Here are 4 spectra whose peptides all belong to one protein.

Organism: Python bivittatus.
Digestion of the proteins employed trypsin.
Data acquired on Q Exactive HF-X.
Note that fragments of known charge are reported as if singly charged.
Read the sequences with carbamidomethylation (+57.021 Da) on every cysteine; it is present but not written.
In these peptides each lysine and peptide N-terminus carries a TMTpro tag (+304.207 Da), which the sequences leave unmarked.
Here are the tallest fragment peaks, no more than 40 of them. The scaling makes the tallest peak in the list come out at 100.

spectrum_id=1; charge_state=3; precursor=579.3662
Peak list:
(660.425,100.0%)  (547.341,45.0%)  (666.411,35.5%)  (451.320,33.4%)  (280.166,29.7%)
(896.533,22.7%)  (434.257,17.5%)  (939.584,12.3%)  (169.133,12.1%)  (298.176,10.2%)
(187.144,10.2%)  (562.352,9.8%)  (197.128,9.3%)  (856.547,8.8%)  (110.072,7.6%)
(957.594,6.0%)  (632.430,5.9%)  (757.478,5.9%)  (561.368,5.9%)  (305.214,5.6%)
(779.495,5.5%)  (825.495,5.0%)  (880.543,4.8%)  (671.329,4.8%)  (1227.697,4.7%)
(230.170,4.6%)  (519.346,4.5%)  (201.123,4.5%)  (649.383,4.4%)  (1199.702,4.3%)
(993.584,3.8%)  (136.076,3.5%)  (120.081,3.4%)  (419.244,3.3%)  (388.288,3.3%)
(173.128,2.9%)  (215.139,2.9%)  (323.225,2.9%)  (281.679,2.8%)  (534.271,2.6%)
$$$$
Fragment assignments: [(451.320, "y1+"), (666.411, "y3+"), (779.495, "y4+"), (880.543, "y5+"), (434.257, "b1+"), (547.341, "b2+"), (660.425, "b3+"), (757.478, "b4+"), (856.547, "b5+"), (957.594, "b6+"), (561.368, "y2-H2O+"), (562.352, "y2-NH3+"), (281.679, "y2-NH3++"), (649.383, "y3-NH3+"), (939.584, "b6-H2O+"), (519.346, "a2+"), (632.430, "a3+"), (169.133, "PV-CO internal"), (173.128, "VT-CO internal"), (187.144, "TI-CO internal"), (197.128, "PV internal"), (201.123, "VT internal"), (215.139, "TI internal"), (280.166, "PVT-H2O internal"), (298.176, "PVT internal"), (305.214, "whole tag")]
Proposed peptide: EIIPVTISQK, 0.99

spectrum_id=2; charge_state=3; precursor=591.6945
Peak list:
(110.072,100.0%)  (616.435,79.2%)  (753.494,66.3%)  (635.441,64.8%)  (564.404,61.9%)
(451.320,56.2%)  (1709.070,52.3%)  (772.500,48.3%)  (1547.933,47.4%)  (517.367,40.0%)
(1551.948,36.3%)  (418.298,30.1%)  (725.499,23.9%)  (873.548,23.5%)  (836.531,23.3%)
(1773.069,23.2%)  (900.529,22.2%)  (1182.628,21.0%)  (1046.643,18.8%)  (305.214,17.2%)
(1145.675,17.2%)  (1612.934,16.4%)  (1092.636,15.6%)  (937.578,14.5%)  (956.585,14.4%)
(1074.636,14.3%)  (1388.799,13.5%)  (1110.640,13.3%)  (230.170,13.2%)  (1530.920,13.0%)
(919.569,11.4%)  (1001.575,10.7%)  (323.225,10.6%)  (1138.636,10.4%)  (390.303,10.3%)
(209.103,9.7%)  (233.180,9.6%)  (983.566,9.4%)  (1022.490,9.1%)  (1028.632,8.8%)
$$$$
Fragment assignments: [(451.320, "y1+"), (564.404, "y2+"), (635.441, "y3+"), (772.500, "y4+"), (873.548, "y5+"), (418.298, "b1+"), (517.367, "b2+"), (616.435, "b3+"), (753.494, "b4+"), (900.529, "b5+"), (1001.575, "b6+"), (1138.636, "b7+"), (956.585, "y6-CH4SO+"), (836.531, "b5-CH4SO+"), (937.578, "b6-CH4SO+"), (983.566, "b6-H2O+"), (1074.636, "b7-CH4SO+"), (1145.675, "b8-CH4SO+"), (390.303, "a1+"), (725.499, "a4+"), (1110.640, "a7+"), (1773.069, "prec+"), (209.103, "HA internal"), (110.072, "Imm-H"), (305.214, "whole tag")]
Proposed peptide: IVVHM[Oxidation]THALK, 0.99

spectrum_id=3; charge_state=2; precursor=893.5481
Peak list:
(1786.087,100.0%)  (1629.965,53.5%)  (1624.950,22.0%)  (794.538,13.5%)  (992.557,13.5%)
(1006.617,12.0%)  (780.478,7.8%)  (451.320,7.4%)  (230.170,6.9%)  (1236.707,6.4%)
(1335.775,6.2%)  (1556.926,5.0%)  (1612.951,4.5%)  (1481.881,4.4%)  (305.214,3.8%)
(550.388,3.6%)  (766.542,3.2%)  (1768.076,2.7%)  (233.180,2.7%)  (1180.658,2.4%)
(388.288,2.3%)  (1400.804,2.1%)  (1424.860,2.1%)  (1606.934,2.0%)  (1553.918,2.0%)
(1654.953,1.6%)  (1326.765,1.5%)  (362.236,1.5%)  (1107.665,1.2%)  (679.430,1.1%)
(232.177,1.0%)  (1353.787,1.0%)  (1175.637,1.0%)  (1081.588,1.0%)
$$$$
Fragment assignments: [(451.320, "y1+"), (550.388, "y2+"), (679.430, "y3+"), (780.478, "y4+"), (992.557, "y6+"), (1424.860, "y7+"), (362.236, "b1+"), (794.538, "b2+"), (1006.617, "b4+"), (1107.665, "b5+"), (1236.707, "b6+"), (1335.775, "b7+"), (766.542, "a2+"), (1786.087, "prec+"), (305.214, "whole tag")]
Proposed peptide: GKPDTEVK, 0.99

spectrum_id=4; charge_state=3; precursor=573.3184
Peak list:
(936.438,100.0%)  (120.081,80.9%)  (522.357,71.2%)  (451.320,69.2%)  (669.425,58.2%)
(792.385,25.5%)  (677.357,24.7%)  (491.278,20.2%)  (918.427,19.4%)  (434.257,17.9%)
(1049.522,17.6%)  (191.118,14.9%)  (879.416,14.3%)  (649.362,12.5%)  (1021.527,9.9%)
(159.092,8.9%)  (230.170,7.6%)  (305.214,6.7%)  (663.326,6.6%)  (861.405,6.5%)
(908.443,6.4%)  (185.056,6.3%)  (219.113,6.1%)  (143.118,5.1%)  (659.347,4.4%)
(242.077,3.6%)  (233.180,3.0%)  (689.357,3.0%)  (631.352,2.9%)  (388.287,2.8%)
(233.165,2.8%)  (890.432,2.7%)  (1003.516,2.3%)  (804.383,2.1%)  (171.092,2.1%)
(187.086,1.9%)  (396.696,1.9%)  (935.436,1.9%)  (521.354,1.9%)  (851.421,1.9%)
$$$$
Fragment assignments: [(451.320, "y1+"), (522.357, "y2+"), (669.425, "y3+"), (434.257, "b1+"), (491.278, "b2+"), (677.357, "b3+"), (792.385, "b4+"), (879.416, "b5+"), (936.438, "b6+"), (1049.522, "b7+"), (659.347, "b3-H2O+"), (861.405, "b5-H2O+"), (918.427, "b6-H2O+"), (649.362, "a3+"), (851.421, "a5+"), (908.443, "a6+"), (1021.527, "a7+"), (191.118, "FA-CO internal"), (219.113, "FA internal"), (120.081, "Imm-F"), (159.092, "Imm-W"), (305.214, "whole tag")]
Proposed peptide: EGWDSGIFAK, 0.99

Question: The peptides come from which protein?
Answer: acetyl-CoA C-acetyltransferase (ACAT1, A0A9F2R6Q9).

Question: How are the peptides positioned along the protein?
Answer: EGWDSGIFAK (212-221), EIIPVTISQK (222-231), GKPDTEVK (232-239), IVVHMTHALK (382-391).

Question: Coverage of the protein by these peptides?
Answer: Residues covered: 38; residues in the protein: 415; coverage: 9%.